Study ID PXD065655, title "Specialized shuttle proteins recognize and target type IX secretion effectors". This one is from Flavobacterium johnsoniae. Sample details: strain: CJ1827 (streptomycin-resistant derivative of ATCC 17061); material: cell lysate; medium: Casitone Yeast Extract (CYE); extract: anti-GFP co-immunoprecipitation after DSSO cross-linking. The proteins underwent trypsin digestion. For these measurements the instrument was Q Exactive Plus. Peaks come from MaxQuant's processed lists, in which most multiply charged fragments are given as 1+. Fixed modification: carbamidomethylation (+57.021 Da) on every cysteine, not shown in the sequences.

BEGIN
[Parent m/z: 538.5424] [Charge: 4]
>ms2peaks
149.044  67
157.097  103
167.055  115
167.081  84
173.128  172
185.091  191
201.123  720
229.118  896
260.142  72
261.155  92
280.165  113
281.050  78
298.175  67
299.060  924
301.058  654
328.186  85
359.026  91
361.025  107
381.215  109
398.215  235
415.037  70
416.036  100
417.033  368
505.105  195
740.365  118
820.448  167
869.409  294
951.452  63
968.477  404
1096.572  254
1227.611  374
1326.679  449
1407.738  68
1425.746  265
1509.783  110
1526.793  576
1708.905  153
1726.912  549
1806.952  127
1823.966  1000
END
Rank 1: VEVPSITVVMKVELNDHNK
Reliability: 99%
Modified residues: none
Elemental formula: C94H159N25O30S
Matched intensity: 70%
Backbone bonds with an ion: 14 of 18
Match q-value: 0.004
Measured neutral mass: 2150.140 Da
Order not fixed by the main ion series: V1-E2, L14-D16, N18-K19
Interpreted peaks:
157.097 → int(PS-CO)
167.081 → int(PS-H2O)
185.091 → int(PS)
201.123 → a2
229.118 → b2
260.142 → int(MK)
261.155 → y2
280.165 → int(PSI-H2O)
298.175 → int(PSI)
328.186 → b3
398.215 → y3
740.365 → y6
820.448 → y14^2
869.409 → y7
951.452 → y8-NH3
968.477 → y8
1096.572 → y9
1227.611 → y10
1326.679 → y11
1407.738 → y12-H2O
1425.746 → y12
1526.793 → y13
1708.905 → y15-H2O
1726.912 → y15
1806.952 → y16-NH3
1823.966 → y16